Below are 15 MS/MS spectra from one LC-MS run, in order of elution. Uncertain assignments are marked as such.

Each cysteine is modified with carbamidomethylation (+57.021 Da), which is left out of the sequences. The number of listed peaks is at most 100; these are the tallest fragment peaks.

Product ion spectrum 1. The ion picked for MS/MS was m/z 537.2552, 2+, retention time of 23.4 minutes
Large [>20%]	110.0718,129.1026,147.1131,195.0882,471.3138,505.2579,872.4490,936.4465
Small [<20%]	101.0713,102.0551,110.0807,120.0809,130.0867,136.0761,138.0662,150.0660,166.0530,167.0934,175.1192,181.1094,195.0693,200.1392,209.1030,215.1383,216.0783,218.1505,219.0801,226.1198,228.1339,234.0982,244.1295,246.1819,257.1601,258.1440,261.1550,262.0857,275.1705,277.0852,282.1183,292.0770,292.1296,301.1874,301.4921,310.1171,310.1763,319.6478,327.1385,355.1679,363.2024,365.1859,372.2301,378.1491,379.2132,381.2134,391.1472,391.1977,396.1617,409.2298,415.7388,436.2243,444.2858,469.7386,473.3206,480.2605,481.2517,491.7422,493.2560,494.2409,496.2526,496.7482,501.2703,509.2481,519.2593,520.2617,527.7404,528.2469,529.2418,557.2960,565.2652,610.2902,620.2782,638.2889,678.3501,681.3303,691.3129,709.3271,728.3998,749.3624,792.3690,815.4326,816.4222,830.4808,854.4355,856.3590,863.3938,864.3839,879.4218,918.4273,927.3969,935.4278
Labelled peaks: 147.1131 y1 +K, 218.1505 y2 +A, 365.1859 y3 +M[Oxidation], 436.2243 y4 +A, 565.2652 y5 +E, 678.3501 y6 +L, 879.4218 y8 +SN, 936.4465 y9 +G, 195.0882 b2 +HG, 282.1183 b3 +S, 396.1617 b4 +N, 509.2481 b5 +L, 638.2889 b6 +E, 319.6478 b6 2+, 709.3271 b7 +A, 355.1679 b7 2+, 856.3590 b8 +M[Oxidation], 927.3969 b9 +A, 129.1026 y1-H2O, 130.0867 y1-NH3, 200.1392 y2-H2O, 301.1874 y3-CH4SO, 501.2703 y5-CH4SO, 728.3998 y7-CH4SO, 872.4490 y9-CH4SO, 918.4273 y9-H2O, 378.1491 b4-H2O, 620.2782 b6-H2O, 691.3129 b7-H2O, 792.3690 b8-CH4SO, 167.0934 a2, 481.2517 a5, 681.3303 a7, 505.2579 p-CH4SO 2+, 528.2469 p-H2O 2+, 219.0801 internal AM[Oxidation], 228.1339 internal NL, 102.0551 immonium E, 110.0718 immonium H
Rank 1: HGSNLEAM[Oxidation]AK, 99%
Chemical formula: C43H72N14O16S
Precursor error: -1.2 ppm
Protein: Acetyl-CoA acetyltransferase 2 (ACAT2, A0A8V0XH76)
Order not fixed by the main ion series: none

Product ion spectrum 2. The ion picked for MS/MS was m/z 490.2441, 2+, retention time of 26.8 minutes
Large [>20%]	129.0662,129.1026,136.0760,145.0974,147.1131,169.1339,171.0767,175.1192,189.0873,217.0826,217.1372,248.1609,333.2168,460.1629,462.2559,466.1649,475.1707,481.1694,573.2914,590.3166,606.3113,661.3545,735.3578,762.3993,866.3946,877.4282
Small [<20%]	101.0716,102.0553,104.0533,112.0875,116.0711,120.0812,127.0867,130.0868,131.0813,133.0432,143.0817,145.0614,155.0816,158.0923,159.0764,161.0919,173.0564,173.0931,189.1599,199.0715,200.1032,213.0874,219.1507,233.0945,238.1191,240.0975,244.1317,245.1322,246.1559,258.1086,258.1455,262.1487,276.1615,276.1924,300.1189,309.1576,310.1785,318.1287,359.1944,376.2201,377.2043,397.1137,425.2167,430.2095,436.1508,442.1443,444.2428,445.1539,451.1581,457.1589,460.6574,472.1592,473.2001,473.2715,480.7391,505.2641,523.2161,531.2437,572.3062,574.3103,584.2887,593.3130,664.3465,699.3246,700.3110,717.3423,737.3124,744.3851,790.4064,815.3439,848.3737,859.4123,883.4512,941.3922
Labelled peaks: 147.1131 y1 +K, 248.1609 y2 +T, 376.2201 y3 +Q, 505.2641 y4 +E, 606.3113 y5 +T, 735.3578 y6 +E, 866.3946 y7 +M, 245.1322 b2 +IM, 129.1026 y1-H2O, 130.0868 y1-NH3, 359.1944 y3-NH3, 244.1317 y4-H2O 2+, 717.3423 y6-H2O, 217.1372 a2, 101.0716 immonium Q, 102.0553 immonium E, 104.0533 immonium M
Rank 1: IMETEQTK, 99%
Chemical formula: C40H70N10O16S
Precursor error: +4.5 ppm
Protein: Tetratricopeptide repeat and ankyrin repeat containing 1 (TRANK1, A0A8V0YQJ5)
Order not fixed by the main ion series: none

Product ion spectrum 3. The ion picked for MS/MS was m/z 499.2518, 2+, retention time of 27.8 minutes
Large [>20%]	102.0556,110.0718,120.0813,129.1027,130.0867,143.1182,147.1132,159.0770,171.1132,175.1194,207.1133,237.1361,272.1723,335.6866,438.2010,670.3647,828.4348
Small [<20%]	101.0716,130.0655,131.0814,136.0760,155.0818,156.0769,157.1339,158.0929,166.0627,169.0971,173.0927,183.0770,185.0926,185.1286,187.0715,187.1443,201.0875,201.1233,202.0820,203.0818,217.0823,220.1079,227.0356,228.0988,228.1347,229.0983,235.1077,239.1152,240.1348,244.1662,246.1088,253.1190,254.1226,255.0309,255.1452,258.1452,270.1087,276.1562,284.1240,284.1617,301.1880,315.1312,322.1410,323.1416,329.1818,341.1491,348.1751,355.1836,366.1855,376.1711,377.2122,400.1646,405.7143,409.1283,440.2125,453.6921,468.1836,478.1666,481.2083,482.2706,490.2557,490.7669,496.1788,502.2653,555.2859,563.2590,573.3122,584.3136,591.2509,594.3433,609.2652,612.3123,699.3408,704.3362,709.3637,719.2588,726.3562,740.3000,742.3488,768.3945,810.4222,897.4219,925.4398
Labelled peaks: nothing assigned
Rank 1: no peptide assigned

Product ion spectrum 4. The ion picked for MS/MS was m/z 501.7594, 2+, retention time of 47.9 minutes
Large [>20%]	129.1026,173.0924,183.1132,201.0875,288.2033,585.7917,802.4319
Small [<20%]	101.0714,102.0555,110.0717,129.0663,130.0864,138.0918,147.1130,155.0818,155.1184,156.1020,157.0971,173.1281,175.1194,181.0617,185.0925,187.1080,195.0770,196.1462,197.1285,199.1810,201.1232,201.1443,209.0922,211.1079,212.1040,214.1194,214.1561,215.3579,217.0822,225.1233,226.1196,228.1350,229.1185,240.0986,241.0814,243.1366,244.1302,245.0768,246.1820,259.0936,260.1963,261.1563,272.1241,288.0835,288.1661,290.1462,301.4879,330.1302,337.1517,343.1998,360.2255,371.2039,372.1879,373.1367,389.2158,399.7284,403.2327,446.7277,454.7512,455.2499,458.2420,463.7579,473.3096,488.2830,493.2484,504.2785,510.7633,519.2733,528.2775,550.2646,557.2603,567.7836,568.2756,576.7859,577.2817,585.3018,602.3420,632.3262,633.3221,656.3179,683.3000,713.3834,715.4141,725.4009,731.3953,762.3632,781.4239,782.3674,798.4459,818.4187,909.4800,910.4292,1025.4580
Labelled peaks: 147.1130 y1 +K, 246.1820 y2 +V, 360.2255 y3 +N, 473.3096 y4 +I, 731.3953 y6 +EE, 802.4319 y7 +A, 201.0875 b2 +AE, 272.1241 b3 +A, 129.1026 y1-H2O, 130.0864 y1-NH3, 343.1998 y3-NH3, 713.3834 y6-H2O, 173.0924 a2, 244.1302 a3, 493.2484 p-NH3 2+, 330.1302 internal EAE, 102.0555 immonium E
Rank 1: AEAEEINVK, 95%
Chemical formula: C42H71N11O17
Precursor error: +1.3 ppm
Order not fixed by the main ion series: A1-E2

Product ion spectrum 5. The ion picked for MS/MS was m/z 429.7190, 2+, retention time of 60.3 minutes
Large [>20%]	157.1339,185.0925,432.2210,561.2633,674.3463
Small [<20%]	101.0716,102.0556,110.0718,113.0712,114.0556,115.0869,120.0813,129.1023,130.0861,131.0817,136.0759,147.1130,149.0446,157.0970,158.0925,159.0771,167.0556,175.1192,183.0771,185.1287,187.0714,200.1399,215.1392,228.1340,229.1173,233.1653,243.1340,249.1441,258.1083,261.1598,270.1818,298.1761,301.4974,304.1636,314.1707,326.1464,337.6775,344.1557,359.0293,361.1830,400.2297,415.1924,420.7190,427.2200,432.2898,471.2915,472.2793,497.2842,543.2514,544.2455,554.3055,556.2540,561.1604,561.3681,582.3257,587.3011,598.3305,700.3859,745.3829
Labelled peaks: 175.1192 y1 +R, 304.1636 y2 +E, 361.1830 y3 +G, 432.2210 y4 +A, 561.2633 y5 +E, 674.3463 y6 +L, 337.6775 y6 2+, 745.3829 y7 +A, 114.0556 b1 +[Acetyl]-A, 185.0925 b2 +A, 298.1761 b3 +L, 427.2200 b4 +E, 158.0925 y1-NH3, 344.1557 y3-NH3, 415.1924 y4-NH3, 543.2514 y5-H2O, 157.0970 a2, 270.1818 a3, 420.7190 p-H2O 2+, 157.1339 internal AL-CO, 159.0771 internal GE-CO, 185.1287 internal AL, 187.0714 internal GE, 215.1392 internal LE-CO, 243.1340 internal LE, 258.1083 internal EAG, 314.1707 internal ALE, 102.0556 immonium E
Rank 1: [Acetyl]-AALEAGER, 98%
Chemical formula: C35H59N11O14
Precursor error: -1.0 ppm
Order not fixed by the main ion series: none

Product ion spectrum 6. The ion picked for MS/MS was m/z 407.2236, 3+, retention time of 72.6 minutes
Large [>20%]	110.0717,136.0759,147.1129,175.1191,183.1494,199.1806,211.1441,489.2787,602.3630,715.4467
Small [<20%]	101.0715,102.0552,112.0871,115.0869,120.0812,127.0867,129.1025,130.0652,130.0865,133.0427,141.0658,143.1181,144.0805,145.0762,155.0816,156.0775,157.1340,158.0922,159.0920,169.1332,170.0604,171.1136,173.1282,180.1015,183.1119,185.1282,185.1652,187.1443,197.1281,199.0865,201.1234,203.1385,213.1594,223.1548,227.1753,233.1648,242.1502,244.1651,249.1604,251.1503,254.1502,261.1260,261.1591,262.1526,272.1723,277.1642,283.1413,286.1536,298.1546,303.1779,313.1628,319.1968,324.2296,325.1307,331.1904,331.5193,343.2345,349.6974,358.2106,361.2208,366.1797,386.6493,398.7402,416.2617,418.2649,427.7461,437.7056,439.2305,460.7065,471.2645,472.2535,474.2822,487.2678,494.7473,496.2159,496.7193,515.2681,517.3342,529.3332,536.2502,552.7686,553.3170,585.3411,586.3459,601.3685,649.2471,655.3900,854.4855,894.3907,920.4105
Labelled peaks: 175.1191 y1 +R, 303.1779 y3 +GA, 416.2617 y4 +L, 553.3170 y5 +H, 277.1642 y5 2+, 854.4855 y8 +STL, 427.7461 y8 2+, 366.1797 b3 +DLH, 158.0922 y1-NH3, 286.1536 y3-NH3, 487.2678 y9-H2O 2+, 536.2502 b5-H2O, 201.1234 a2, 110.0717 immonium H, 112.0871 immonium R-NH3
Rank 1: DLHSTLHLGAR, 60% or DLHSTLHIGAR, 10%

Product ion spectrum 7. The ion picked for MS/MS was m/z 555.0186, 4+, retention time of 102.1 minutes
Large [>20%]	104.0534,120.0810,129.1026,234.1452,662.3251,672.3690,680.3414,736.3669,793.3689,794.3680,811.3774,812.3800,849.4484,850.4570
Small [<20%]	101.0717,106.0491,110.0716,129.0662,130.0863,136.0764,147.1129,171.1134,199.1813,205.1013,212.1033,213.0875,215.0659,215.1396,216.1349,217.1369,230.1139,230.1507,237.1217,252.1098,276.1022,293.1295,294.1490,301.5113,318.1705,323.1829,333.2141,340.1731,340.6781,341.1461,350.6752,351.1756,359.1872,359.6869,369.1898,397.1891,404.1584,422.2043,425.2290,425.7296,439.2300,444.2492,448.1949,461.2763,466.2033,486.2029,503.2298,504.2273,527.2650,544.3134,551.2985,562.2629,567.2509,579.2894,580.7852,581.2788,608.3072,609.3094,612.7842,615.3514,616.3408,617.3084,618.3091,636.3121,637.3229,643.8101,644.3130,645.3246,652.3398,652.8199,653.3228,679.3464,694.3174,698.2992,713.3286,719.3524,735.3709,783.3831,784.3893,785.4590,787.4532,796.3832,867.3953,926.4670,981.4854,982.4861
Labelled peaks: nothing assigned
Rank 1: not identified
Part of the spectrum fits: GGHVDLTMLGAM[Oxidation]QVSK (3+), giving 147.1129 y1, 234.1452 y2, 252.1098 b3, 333.2141 y3, 351.1756 b4, 466.2033 b5, 579.2894 b6, 608.3072 y5, 679.3464 y6, 736.3669 y7, 811.3774 b8, 849.4484 y8, 981.4854 b10

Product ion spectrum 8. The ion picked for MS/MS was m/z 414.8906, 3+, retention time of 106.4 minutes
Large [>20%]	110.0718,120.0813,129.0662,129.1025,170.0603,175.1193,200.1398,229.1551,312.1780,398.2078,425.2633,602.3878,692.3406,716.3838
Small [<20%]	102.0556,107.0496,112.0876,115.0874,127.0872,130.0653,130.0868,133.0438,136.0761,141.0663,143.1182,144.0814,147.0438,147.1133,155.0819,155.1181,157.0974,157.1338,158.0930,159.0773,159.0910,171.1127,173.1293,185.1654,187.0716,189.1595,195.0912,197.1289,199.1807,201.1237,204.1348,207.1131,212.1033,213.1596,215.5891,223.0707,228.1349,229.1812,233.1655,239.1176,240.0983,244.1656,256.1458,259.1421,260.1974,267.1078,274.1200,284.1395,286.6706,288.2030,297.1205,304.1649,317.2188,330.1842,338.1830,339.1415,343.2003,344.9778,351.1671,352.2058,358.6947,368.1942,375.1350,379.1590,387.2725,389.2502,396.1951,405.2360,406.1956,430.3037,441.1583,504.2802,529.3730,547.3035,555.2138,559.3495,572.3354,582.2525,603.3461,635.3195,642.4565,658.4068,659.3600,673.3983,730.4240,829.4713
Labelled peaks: 175.1193 y1 +R, 312.1780 y2 +H, 425.2633 y3 +I, 572.3354 y4 +F, 286.6706 y4 2+, 659.3600 y5 +S, 330.1842 y5 2+, 716.3838 y6 +G, 358.6947 y6 2+, 829.4713 y7 +L, 158.0930 y1-NH3, 240.0983 b2-H2O, 297.1205 b3-H2O, 396.1951 b4-H2O, 102.0556 a1, 110.0718 immonium H, 112.0876 immonium R-NH3, 120.0813 immonium F
Rank 1: EQGVLGSFIHR, 95%
Chemical formula: C55H87N17O16
Precursor error: -1.4 ppm
Protein: Vacuolar protein sorting-associated protein 33A (VPS33A, A0A8V0ZXT5)
Order not fixed by the main ion series: E1-V4

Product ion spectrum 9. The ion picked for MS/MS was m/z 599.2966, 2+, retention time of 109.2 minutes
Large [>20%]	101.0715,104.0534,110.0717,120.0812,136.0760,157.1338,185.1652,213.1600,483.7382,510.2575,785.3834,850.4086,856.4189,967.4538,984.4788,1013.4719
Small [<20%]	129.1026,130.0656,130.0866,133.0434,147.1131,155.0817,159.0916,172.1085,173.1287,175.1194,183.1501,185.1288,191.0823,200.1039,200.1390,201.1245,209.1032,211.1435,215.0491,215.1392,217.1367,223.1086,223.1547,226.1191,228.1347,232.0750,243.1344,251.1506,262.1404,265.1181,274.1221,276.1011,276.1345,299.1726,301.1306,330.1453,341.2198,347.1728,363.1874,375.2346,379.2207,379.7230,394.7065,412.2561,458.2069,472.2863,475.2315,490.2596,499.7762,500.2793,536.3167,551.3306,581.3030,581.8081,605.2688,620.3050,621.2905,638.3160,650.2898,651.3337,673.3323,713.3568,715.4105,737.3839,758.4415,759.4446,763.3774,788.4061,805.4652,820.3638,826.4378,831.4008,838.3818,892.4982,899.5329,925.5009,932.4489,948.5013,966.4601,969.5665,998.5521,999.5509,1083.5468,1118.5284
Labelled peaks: 175.1194 y1 +R, 375.2346 y3 +LS, 490.2596 y4 +D, 650.2898 y5 +C, 763.3774 y6 +L, 850.4086 y7 +S, 1013.4719 y8 +Y, 185.1288 b2 +AI, 157.1338 a2, 133.0434 immonium C(cam), 136.0760 immonium Y
Rank 1: AIYSLCDLSR, 80%
Probably co-isolated: SGMIEYWTGTPHEYK (3+), giving 147.1131 y1, 276.1011 b3, 673.3323 y5, 831.4008 y7, 932.4489 y8, 1118.5284 y9

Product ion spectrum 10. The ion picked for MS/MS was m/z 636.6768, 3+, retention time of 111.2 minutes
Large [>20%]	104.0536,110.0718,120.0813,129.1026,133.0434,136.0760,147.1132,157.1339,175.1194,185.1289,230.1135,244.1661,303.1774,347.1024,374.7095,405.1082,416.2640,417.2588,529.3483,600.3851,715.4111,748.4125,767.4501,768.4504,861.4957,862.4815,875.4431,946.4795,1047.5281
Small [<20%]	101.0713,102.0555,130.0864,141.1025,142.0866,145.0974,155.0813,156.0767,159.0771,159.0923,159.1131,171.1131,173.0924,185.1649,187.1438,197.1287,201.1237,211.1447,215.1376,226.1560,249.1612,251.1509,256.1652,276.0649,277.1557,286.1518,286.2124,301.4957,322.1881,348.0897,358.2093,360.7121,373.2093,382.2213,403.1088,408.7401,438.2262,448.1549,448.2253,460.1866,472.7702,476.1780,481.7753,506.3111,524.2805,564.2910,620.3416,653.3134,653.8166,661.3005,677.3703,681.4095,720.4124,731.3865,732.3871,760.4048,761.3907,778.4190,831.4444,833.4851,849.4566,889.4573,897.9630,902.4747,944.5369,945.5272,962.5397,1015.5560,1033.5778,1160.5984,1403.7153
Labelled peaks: 175.1194 y1 +R, 564.2910 y4 +EM[Oxidation]L, 677.3703 y5 +L, 748.4125 y6 +A, 374.7095 y6 2+, 849.4566 y7 +T, 962.5397 y8 +I, 481.7753 y8 2+, 1033.5778 y9 +A, 875.4431 b7, 438.2262 b7 2+, 946.4795 b8 +A, 1160.5984 b10 +IT, 731.3865 y6-NH3, 831.4444 y7-H2O, 944.5369 y8-H2O, 945.5272 y8-NH3, 472.7702 y8-H2O 2+, 1015.5560 y9-H2O, 102.0555 immonium E, 104.0536 immonium M, 110.0718 immonium H, 120.0813 immonium F, 136.0760 immonium Y
Rank 1: HNYLTVFAITALEM[Oxidation]LR, 60%

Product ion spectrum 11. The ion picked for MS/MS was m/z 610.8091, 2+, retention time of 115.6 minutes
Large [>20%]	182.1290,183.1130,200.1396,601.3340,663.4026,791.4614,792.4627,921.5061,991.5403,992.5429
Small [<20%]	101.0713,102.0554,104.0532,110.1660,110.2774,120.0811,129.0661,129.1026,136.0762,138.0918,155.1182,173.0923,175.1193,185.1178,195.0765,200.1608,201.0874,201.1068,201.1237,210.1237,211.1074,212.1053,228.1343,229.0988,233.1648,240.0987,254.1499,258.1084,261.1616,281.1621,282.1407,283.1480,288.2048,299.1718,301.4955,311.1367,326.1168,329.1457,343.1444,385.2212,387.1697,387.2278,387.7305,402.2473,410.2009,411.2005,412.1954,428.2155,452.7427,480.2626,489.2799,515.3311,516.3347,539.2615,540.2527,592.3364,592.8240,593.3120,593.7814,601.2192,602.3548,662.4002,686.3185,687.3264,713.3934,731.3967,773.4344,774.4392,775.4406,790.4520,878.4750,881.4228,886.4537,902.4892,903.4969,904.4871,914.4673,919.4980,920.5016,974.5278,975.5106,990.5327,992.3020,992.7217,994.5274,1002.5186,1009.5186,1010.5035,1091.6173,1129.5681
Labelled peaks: 175.1193 y1 +R, 402.2473 y3 +VQ, 489.2799 y4 +S, 878.4750 y7 +FEL, 1009.5186 y8 +M, 212.1053 b2 +NP, 343.1444 b3 +M, 385.2212 y3-NH3, 713.3934 y6-H2O, 195.0765 b2-NH3, 326.1168 b3-NH3, 101.0713 immonium Q, 102.0554 immonium E, 104.0532 immonium M, 120.0811 immonium F
Rank 1: NPMFELSVQR, 90%
Chemical formula: C53H85N15O16S
Precursor error: +1.4 ppm
Protein: RNA polymerase II associated protein 1 (RPAP1, A0A8V0ZBS1)
Order not fixed by the main ion series: N1-P2, F4-L6, V8-Q9
Probably co-isolated: QVAEQFLNIR (2+), giving 228.1343 b2, 288.2048 y2, 299.1718 b3, 428.2155 b4, 515.3311 y4, 662.4002 y5, 919.4980 y7, 990.5327 y8

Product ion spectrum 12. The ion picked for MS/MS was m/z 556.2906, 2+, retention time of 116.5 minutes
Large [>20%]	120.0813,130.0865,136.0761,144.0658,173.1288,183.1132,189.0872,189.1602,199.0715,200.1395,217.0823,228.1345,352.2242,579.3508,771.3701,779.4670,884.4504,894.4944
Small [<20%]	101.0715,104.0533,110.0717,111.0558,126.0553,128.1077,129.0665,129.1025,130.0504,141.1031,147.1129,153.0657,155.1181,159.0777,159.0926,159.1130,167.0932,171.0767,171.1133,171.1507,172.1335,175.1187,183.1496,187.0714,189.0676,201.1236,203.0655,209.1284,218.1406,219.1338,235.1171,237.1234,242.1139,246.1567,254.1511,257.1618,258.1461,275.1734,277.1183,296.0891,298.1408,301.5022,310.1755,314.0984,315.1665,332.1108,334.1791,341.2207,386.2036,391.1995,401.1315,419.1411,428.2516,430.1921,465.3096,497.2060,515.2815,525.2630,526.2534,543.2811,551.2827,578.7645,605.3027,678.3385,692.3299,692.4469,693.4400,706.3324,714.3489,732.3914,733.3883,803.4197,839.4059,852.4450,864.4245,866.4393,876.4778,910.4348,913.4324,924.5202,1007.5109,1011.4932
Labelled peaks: 147.1129 y1 +K, 275.1734 y2 +Q, 551.2827 y4 +FE, 714.3489 y5 +Y, 771.3701 y6 +G, 884.4504 y7 +I, 228.1345 b2 +NI, 341.2207 b3 +I, 129.1025 y1-H2O, 130.0865 y1-NH3, 257.1618 y2-H2O, 258.1461 y2-NH3, 386.2036 y3-H2O, 866.4393 y7-H2O, 200.1395 a2, 334.1791 internal IGY, 497.2060 internal GYFE, 101.0715 immonium Q, 120.0813 immonium F, 136.0761 immonium Y
Rank 1: NIIGYFEQK, 90%
Chemical formula: C52H78N12O15
Precursor error: -3.9 ppm
Order not fixed by the main ion series: N1-I2, F6-E7

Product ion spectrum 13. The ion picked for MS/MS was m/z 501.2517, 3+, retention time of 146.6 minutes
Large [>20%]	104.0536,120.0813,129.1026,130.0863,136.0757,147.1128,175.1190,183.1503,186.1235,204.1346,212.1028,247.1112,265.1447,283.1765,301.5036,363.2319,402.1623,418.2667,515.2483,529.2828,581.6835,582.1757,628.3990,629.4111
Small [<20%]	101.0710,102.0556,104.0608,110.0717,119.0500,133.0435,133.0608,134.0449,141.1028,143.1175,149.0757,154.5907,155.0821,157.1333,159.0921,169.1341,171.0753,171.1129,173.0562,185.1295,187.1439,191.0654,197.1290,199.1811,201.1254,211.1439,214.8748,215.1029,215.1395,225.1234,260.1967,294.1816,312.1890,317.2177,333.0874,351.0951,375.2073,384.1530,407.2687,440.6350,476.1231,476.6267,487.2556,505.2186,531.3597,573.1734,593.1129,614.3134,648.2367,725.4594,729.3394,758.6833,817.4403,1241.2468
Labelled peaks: nothing assigned
Rank 1: unassigned

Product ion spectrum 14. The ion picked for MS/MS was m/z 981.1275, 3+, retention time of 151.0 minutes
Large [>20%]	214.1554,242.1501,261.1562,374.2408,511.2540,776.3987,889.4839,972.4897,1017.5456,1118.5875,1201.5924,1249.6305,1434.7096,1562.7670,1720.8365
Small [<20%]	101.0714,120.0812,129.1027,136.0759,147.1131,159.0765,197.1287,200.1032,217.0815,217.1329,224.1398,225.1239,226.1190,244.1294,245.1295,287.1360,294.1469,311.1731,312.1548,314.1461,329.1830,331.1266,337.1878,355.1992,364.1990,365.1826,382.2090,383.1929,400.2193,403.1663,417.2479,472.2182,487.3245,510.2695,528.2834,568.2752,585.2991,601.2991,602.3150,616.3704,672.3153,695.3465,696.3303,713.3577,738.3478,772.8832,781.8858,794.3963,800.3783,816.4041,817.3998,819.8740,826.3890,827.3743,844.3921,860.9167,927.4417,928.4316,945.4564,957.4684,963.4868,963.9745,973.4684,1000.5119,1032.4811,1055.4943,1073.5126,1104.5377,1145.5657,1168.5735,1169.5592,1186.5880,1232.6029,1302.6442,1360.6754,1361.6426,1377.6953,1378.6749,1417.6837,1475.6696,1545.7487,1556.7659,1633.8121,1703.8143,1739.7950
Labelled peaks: 147.1131 y1 +K, 261.1562 y2 +N, 374.2408 y3 +I, 487.3245 y4 +L, 616.3704 y5 +E, 776.3987 y6 +C, 889.4839 y7 +L, 1017.5456 y8 +Q, 1118.5875 y9 +T, 1249.6305 y10 +M, 1377.6953 y11 +Q, 129.1027 y1-H2O, 244.1294 y2-NH3, 1000.5119 y8-NH3, 1232.6029 y10-NH3, 403.1663 internal LCE, 101.0714 immonium Q, 120.0812 immonium F
Rank 1: [Acetyl]-M[Oxidation]LCVQPDSTGFNRQMTQLCELINK, 85%
Chemical formula: C122H201N35O41S4
Precursor error: +0.2 ppm
Protein: COP9 signalosome complex subunit 3 (Cops3, A0ABK0M6G1)
Order not fixed by the main ion series: M1-R13
Probably co-isolated: AENRPTFSEISENYTPFYYQNLEK (3+), giving 816.4041 b7, 957.4684 y7, 1032.4811 b9, 1104.5377 y8, 1145.5657 b10, 1201.5924 y9, 1302.6442 y10, 1361.6426 b12, 1475.6696 b13, 1739.7950 b15

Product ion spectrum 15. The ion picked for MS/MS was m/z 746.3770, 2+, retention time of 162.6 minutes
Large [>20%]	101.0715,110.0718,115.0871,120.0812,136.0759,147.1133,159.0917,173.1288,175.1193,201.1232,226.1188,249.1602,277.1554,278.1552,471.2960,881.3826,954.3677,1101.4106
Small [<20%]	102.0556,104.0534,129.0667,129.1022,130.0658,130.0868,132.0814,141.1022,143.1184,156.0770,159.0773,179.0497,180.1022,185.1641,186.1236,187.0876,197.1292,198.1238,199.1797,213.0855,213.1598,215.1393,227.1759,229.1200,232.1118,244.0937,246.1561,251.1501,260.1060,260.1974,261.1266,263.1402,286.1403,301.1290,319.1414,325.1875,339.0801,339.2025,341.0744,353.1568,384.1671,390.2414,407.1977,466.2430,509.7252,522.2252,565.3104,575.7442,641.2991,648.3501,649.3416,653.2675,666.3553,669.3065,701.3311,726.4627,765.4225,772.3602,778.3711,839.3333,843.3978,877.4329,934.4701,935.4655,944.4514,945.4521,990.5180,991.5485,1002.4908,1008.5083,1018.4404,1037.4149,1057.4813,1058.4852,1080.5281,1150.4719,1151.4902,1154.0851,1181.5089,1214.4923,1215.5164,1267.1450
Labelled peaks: nothing assigned
Rank 1: not identified

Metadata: Sample conditions: organism: Gallus gallus; fraction: high-pH fraction 7. Proteolytic enzyme: trypsin. Spectra were acquired by HCD fragmentation; the instrument was Q Exactive.